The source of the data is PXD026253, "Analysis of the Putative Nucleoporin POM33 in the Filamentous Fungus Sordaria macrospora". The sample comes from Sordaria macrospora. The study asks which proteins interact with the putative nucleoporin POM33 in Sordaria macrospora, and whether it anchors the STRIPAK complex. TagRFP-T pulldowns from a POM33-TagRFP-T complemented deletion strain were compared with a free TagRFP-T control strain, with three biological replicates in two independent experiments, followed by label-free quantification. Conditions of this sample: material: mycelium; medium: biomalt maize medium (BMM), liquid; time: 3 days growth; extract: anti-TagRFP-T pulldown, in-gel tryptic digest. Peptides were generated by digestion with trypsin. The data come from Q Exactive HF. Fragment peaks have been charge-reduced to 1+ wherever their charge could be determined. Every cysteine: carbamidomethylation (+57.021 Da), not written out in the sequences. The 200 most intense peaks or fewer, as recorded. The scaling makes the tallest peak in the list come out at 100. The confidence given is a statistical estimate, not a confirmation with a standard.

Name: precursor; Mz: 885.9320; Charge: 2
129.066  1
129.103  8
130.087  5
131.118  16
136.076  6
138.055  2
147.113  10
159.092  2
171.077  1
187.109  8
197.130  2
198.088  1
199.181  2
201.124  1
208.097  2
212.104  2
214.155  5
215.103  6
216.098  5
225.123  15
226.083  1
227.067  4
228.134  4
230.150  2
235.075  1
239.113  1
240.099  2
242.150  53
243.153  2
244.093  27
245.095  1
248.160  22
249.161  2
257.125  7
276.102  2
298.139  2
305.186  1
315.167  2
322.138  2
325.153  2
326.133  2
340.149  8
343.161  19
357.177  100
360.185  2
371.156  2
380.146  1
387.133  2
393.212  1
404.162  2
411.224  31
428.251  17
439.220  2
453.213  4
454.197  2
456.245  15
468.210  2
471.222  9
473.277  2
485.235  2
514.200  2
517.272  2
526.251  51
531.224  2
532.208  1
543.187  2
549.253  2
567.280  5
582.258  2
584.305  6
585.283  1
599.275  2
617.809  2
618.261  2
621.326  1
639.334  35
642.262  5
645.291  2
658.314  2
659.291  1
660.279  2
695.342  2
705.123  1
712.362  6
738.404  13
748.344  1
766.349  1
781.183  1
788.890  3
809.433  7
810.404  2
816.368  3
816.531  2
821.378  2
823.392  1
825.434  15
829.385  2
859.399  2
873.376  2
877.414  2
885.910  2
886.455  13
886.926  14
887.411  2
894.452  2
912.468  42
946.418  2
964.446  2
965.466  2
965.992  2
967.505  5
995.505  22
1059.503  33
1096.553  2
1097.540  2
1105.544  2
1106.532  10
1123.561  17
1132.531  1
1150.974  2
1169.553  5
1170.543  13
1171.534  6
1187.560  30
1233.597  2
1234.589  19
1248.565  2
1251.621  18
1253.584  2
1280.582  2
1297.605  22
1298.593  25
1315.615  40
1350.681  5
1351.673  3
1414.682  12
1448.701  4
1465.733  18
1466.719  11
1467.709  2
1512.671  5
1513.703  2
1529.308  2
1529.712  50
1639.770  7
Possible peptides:
  IQDVQQM(ox)SSVIDYTK (prob. 0.99)
Calculated monoisotopic mass: 1769.8506 Da
Explained intensity: 77%
Bond coverage: 14 of 14
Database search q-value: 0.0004
Taxon: Sordaria macrospora
Peak identities: 147.113 is y1, 248.160 is y2, 411.224 is y3, 526.251 is y4, 639.334 is y5, 738.404 is y6, 825.434 is y7, 912.468 is y8, 1059.503 is y9, 1187.560 is y10, 1315.615 is y11, 658.314 is y11^2+, 1414.682 is y12, 1529.712 is y13, 829.385 is y14^2+, 242.150 is b2, 357.177 is b3, 456.245 is b4, 584.305 is b5, 712.362 is b6, 859.399 is b7, 1132.531 is b10, 129.103 is y1-H2O, 130.087 is y1-NH3, 230.150 is y2-H2O, 393.212 is y3-H2O, 621.326 is y5-H2O, 894.452 is y8-H2O, 995.505 is y9-CH4SO, 1123.561 is y10-CH4SO, 1169.553 is y10-H2O, 1170.543 is y10-NH3, 585.283 is y10-H2O^2+, 1251.621 is y11-CH4SO, 1297.605 is y11-H2O, 1298.593 is y11-NH3, 1350.681 is y12-CH4SO, 1639.770 is y14-H2O, 225.123 is b2-NH3, 340.149 is b3-NH3, 439.220 is b4-NH3, 567.280 is b5-NH3, 695.342 is b6-NH3, 214.155 is a2, 428.251 is a4, 877.414 is parent-NH3^2+, 187.109 is internal SV, 215.103 is internal DV, 216.098 is internal QD-CO, 228.134 is internal VQ, 235.075 is internal M(ox)S, 244.093 is internal QD, 257.125 is internal QQ, 276.102 is internal QM(ox), 343.161 is internal QDV, 380.146 is internal DYT, 404.162 is internal QQM(ox), 471.222 is internal QDVQ, 136.076 is imm(Y), 243.153 is b2 isotope, 245.095 is internal QD isotope, 249.161 is y2 isotope, 1351.673 is y12-CH4SO isotope